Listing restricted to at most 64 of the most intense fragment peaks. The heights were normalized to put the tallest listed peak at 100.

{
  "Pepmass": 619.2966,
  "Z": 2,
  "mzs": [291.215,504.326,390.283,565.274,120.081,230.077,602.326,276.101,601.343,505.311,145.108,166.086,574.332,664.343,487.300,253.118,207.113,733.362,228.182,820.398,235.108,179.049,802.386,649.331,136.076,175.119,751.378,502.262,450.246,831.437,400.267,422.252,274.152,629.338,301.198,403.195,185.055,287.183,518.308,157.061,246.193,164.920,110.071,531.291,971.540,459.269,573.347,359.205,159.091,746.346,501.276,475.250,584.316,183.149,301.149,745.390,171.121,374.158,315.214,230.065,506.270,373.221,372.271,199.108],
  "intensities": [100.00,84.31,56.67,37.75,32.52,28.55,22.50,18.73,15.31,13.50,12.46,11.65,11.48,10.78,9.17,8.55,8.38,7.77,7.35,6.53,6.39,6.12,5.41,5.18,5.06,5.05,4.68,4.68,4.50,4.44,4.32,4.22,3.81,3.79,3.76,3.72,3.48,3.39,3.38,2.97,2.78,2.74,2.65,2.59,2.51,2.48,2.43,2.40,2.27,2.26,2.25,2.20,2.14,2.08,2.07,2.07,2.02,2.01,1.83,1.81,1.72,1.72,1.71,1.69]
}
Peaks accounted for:
120.081 → imm(F)
136.076 → imm(Y)
145.108 → intact tag
166.086 → y1
235.108 → y2-H2O
253.118 → y2
287.183 → b2
422.252 → a3
450.246 → b3
565.274 → b4
664.343 → b5
733.362 → b6-H2O
751.378 → b6
820.398 → b7-H2O
Rank 1: [iTRAQ4plex]-AAYDVSSFSF - very high, 99%
PTMs: an iTRAQ 4-plex tag on the N-terminus
Chemical formula: C55[13C]3H80N11[15N]O18
Error: +0.2 ppm
Explained intensity: 24%
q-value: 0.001
Protein match: Synaptobrevin homolog YKT6 (Ykt6, Q9CQW1)
Organism: Mus musculus
Precursor neutral mass: 1236.579 Da
Specificity: one end was not made by the enzyme

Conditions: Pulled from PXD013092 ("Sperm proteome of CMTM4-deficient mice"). The sample derives from Mus musculus. Sample conditions: material: sperm; itraq mix: Cmtm4 knockout and wild type. For digestion, trypsin was used. Which instrument? Q Exactive.